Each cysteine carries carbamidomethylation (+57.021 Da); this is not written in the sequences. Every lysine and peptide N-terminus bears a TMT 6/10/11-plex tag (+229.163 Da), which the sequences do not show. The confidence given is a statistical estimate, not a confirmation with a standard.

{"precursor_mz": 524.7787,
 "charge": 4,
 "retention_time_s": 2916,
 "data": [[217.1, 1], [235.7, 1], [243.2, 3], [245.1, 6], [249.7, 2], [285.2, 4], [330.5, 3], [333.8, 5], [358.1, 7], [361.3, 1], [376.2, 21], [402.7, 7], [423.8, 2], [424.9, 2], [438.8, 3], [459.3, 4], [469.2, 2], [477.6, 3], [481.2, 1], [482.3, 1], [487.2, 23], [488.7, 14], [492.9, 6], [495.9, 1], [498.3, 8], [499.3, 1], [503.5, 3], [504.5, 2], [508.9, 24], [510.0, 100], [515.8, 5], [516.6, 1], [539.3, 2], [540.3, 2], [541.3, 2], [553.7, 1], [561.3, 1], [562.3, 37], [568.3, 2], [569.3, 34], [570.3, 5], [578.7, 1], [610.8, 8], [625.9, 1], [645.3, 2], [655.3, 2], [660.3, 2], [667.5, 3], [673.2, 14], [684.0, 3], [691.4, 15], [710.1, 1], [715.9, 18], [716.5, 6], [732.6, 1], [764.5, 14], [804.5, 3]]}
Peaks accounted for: 510.0: y11^3 | 569.3: b3 | 487.2: b7-NH3^2 or b7-H2O^2 | 376.2: y1 | 715.9: y10^2 | 764.5: y11^2 | 488.7: y6^2 | 498.3: b2 | 610.8: y8^2 | 570.3: b3 isotope | 667.5: y9^2 | 660.3: y3 | 499.3: b2 isotope
Best match: MHAPPINMESVHM[Oxidation]K, 99%
Modifications: oxidation on M13; Formula: C85[13C]8H152N22[15N]2O24S3; Calculated monoisotopic mass: 2095.0783 Da; Error: +3.5 ppm; Explained intensity: 56%; Observed mass: 2095.086 Da; Order not shown by the fragments: M1-H2, N7-M8, E9-V11, H12-M13

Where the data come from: This sample is of Homo sapiens origin. Sample details: run type: fraction series; strain: Jurkat; material: cells; health: T-cell acute lymphoblastic leukemia cell line; time: 4 hours; tmt channels: vehicle (DMSO) x3, ALV1 1 µM, ALV2 1 µM; fraction: 4. The digesting enzyme was trypsin. Measured on Orbitrap Fusion Lumos (CID). The fragment scans are low resolution (about ±0.5 m/z).